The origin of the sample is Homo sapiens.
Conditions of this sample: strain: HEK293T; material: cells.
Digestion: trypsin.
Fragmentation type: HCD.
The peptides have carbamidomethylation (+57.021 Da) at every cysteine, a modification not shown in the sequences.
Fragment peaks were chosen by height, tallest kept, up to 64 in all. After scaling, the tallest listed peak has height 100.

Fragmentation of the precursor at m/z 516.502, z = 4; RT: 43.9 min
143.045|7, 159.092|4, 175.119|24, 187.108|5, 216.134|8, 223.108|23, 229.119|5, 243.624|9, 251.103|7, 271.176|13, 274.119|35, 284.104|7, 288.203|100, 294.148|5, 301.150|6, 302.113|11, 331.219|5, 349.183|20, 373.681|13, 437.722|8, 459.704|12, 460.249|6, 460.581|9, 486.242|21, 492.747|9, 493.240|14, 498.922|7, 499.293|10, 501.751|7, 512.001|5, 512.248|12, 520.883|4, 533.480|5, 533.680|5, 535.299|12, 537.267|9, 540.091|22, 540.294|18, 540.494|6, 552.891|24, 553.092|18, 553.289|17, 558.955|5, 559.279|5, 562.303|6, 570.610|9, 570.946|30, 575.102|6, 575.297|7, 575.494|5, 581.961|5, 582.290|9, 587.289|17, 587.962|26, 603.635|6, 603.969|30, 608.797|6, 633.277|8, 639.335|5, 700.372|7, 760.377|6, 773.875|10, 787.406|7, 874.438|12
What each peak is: 175.119 [y1]; 349.183 [y3]; 486.242 [y4]; 243.624 [y4^2]; 587.289 [y5]; 294.148 [y5^2]; 700.372 [y6]; 787.406 [y7]; 874.438 [y8]; 437.722 [y8^2]; 501.751 [y9^2]; 608.797 [y11^2]; 773.875 [y14^2]; 558.955 [y15^3]; 587.962 [y16^3]; 302.113 [b2]; 492.747 [y9-H2O^2]; 493.240 [y9-NH3^2]; 284.104 [b2-H2O]; 274.119 [a2]; 512.001 [prec-H2O^4]; 512.248 [prec-NH3^4]; 159.092 [W immonium]
Sequence: DWSKSDKDVQSSLTHSSR
Conf.: 0.99
Mods: none
Elemental formula: C85H135N27O33
Theoretical neutral mass: 2061.9716 Da
Matched intensity: 36%
Bond coverage: 12 of 17
Source protein: NK-tumor recognition protein (NKTR, P30414)